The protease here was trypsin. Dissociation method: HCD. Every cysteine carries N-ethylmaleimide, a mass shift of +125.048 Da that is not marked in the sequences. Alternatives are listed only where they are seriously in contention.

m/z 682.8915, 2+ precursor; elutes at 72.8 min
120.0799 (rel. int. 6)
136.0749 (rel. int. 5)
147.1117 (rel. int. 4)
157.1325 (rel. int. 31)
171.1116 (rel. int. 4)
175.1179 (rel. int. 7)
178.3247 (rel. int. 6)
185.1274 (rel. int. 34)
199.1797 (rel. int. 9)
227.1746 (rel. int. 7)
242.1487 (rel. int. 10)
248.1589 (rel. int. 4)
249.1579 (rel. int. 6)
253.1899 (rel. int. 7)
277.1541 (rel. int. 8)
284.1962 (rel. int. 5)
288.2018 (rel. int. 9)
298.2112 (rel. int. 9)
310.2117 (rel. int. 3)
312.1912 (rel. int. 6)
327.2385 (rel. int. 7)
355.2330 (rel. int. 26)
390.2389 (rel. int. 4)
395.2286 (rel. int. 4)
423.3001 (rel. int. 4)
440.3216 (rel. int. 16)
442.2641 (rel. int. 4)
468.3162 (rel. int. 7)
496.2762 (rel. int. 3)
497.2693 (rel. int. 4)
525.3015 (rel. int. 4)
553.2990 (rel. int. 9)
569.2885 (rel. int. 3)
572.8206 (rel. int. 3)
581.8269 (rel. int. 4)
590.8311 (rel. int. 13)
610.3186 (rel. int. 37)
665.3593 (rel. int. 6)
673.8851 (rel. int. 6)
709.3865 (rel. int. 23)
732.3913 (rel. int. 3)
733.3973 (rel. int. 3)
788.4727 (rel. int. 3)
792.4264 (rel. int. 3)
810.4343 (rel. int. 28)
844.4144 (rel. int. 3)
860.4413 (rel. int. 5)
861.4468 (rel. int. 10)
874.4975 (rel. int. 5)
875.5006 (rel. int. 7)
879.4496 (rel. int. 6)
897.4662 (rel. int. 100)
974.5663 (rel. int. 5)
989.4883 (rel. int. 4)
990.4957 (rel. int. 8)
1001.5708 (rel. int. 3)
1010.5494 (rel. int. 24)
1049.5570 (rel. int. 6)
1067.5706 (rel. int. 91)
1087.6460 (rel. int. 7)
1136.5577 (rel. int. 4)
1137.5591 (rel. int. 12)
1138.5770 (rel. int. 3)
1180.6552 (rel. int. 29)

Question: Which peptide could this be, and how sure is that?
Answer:
1. ALLGLSTVGGTFTK: 0.99

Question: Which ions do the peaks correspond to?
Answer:
  147.1117 y1
  248.1589 y2
  395.2286 y3
  496.2762 y4
  553.2990 y5
  610.3186 y6
  709.3865 y7
  810.4343 y8
  897.4662 y9
  1010.5494 y10
  1067.5706 y11
  1180.6552 y12
  590.8311 y12 2+
  185.1274 b2
  298.2112 b3
  355.2330 b4
  468.3162 b5
  792.4264 y8-H2O
  879.4496 y9-H2O
  497.2693 y10-NH3 2+
  1049.5570 y11-H2O
  581.8269 y12-H2O 2+
  157.1325 a2
  327.2385 a4
  440.3216 a5
  673.8851 parent-H2O 2+
  171.1116 internal LG
  199.1797 internal LL-CO
  227.1746 internal LL
  284.1962 internal LLG
  120.0799 imm F

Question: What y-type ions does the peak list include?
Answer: y1, y2, y3, y4, y5, y6, y7, y8, y9, y10, y11 and y12.

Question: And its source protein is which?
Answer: Malic enzyme (AAT19DRAFT_12761, A0A2T0ACK8, Rhodotorula toruloides), residues 382 to 395; the same sequence is also encoded elsewhere (other genes: 4).

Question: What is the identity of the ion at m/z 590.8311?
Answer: m/z 590.8311 = y12 2+; the last 12 residues (LGLSTVGGTFTK), charge 2+.

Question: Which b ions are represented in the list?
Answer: b2, b3, b4 and b5.